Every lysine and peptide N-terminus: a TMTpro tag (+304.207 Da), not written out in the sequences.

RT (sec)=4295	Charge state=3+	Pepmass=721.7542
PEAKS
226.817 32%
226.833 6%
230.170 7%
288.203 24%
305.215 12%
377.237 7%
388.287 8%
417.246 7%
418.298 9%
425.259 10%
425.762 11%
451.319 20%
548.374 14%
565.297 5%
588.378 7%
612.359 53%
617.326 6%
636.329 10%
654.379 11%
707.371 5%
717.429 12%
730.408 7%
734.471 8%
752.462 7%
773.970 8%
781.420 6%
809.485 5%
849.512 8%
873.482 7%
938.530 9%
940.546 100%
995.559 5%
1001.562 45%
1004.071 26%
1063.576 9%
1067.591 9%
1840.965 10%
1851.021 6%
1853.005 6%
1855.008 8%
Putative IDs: {"LEEKDPLLAEEIR": "99%"}
Modifications: only the fixed ones
Chemical formula: C84[13C]14H165N19[15N]4O30
Monoisotopic mass: 2162.2444 Da
Precursor error: -1.7 ppm
Backbone bonds with an ion: 7 of 12
Observed mass: 2162.241 Da
Peak labels:
  288.203 y_2
  417.246 y_3
  617.326 y_5
  730.408 y_6
  940.546 y_8
  873.482 y_12++
  418.298 b_1
  612.359 b_5++
  717.429 b_7++
  773.970 b_8++
  809.485 b_9++
  938.530 b_11++
  305.215 whole tag

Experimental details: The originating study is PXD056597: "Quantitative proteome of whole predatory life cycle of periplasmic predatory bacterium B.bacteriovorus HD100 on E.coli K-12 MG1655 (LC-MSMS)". Sample origin: Bdellovibrio bacteriovorus HD100. Conditions of this sample: strain: HD100 and K-12 MG1655; material: cell pellet; genotype: wild type; medium: Ca/HEPES buffer. Enzymatic digestion was performed using trypsin. Which instrument? Orbitrap Fusion Lumos.